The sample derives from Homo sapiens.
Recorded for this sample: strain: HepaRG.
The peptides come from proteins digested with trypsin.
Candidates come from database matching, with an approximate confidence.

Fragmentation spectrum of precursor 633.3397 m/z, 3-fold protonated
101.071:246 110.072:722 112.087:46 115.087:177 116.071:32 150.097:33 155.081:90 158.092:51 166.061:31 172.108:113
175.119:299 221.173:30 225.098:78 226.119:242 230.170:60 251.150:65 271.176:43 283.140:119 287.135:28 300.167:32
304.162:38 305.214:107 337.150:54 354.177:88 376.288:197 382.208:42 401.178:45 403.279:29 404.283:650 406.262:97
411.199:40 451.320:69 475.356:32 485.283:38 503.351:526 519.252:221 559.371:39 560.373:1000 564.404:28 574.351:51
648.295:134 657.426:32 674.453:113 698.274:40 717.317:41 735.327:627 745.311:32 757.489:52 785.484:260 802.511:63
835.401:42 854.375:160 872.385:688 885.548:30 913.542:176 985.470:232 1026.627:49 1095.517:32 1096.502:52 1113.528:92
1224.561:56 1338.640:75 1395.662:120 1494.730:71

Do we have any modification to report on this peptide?
Yes. Modification(s): a TMTpro tag on the N-terminus.

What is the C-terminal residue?
Arginine, i.e. R.

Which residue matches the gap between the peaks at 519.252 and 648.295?
The gap equals 129.043 and corresponds to glutamate (E), which has a residue mass of 129.043.

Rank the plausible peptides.
(+304.21)-VVGPQQLHSETNER
Est. probability: 99%

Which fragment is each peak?
mz,ion
101.071,imm Q
110.072,imm H
112.087,imm R-NH3
155.081,GP internal
158.092,y(1)-NH3
175.119,y(1)
225.098,HS internal
226.119,PQ internal
251.150,LH internal
283.140,GPQ internal
287.135,y(2)-NH3
304.162,y(2)
305.214,whole tag
354.177,PQQ internal
376.288,a(1)
382.208,VGPQ internal
401.178,y(3)-NH3
404.283,b(1)
411.199,GPQQ internal
475.356,a(2)
503.351,b(2)
519.252,y(4)
560.373,b(3)
648.295,y(5)
657.426,b(4)
717.317,y(6)-H2O
735.327,y(6)
757.489,a(5)
785.484,b(5)
854.375,y(7)-H2O
872.385,y(7)
885.548,a(6)
913.542,b(6)
985.470,y(8)
1026.627,b(7)
1095.517,y(9)-H2O
1096.502,y(9)-NH3
1113.528,y(9)
1224.561,y(10)-NH3
1338.640,y(11)
1395.662,y(12)
1494.730,y(13)

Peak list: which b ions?
b1, b2, b3, b4, b5, b6 and b7.

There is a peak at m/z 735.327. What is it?
m/z 735.327 is y(6): the last 6 residues (SETNER), charge 1+.